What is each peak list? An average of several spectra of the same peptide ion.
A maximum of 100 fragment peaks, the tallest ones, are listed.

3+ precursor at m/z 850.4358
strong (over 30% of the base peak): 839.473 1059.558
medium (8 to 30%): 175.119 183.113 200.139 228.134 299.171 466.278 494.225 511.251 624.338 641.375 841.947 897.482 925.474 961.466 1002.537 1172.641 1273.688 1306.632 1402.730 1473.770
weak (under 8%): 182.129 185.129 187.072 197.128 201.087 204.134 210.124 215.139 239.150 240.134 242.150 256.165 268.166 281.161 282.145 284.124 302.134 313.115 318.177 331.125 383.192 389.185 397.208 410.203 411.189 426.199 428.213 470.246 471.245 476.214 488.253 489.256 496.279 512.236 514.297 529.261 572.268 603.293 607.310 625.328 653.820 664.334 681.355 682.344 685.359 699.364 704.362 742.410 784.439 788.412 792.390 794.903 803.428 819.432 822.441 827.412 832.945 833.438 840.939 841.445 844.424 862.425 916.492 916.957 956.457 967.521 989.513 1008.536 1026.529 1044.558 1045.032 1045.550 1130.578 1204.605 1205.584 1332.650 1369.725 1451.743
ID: ADGSLQKPVAYLTC[Carbamidomethyl]NFNRPVNGK
Confidence in the match: near certain, 99%
Could also be: none
Mods: carbamidomethylation on C14; Chemical formula: C111H177N33O34S; Calculated mass: 2548.2856 Da; Explained intensity: 13%; Backbone bonds with an ion: 14 of 22
Peaks accounted for:
ion	m/z
b2	187.072
y2	204.134
b4-H2O	313.115
y3	318.177
b4	331.125
b5-H2O	426.199
y5	514.297
b6	572.268
y10++	603.293
y11++	653.820
y7	784.439
y21+++	788.412
y14++	827.412
y16-NH3++	916.957
y16++	925.474
b10	967.521
y17++	989.513
y18-NH3++	1045.032
y9	1045.550
b11	1130.578
y10	1205.584
y11	1306.632

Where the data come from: Organism: Escherichia coli. Ions fragmented via HCD.